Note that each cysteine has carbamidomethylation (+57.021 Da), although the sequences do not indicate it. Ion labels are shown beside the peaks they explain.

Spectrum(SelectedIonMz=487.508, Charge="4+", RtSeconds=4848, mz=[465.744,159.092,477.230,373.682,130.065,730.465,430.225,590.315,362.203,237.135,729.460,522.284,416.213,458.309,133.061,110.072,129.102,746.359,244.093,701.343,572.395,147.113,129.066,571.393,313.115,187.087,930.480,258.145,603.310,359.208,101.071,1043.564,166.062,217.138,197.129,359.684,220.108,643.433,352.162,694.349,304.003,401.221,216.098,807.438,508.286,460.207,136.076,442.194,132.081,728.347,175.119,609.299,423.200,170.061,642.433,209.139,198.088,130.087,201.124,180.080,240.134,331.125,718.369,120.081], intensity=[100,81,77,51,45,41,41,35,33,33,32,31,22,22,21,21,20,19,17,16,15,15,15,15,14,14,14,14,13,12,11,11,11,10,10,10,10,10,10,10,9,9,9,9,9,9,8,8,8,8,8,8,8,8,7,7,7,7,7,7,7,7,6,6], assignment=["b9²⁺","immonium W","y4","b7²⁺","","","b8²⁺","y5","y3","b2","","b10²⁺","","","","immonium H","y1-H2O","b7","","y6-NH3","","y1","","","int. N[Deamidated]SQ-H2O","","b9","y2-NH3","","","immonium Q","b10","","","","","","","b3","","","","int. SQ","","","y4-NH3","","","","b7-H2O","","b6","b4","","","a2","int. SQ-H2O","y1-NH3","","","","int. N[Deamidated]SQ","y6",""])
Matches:
#1 VHDAVSHIALWQIN[Deamidated]SQK, 98%
PTMs: deamidation on N14; Chemical formula: C87H135N25O26; Cleavages seen: 13 of 16; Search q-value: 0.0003; From protein: Carbon starvation protein A (cstA, A0AAI8QGU2); Observed mass: 1946.003 Da; Order not fixed by the main ion series: V1-H2, V5-S6, S15-Q16

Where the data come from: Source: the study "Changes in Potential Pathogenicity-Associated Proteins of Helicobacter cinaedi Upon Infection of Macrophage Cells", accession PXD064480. Sample species: Helicobacter cinaedi CCUG 18818 = ATCC BAA-847. Proteome of Helicobacter cinaedi strain BAA-847 was profiled under standard culture conditions and after 24 h infection of M1-type macrophages derived from donor blood, to find proteins linked to pathogenicity and foam cell formation. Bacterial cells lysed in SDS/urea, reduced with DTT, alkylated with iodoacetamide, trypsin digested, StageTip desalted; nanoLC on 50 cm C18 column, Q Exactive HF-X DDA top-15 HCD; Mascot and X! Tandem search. Recorded for this sample: strain: ATCC BAA-847. The enzyme used for digestion was trypsin.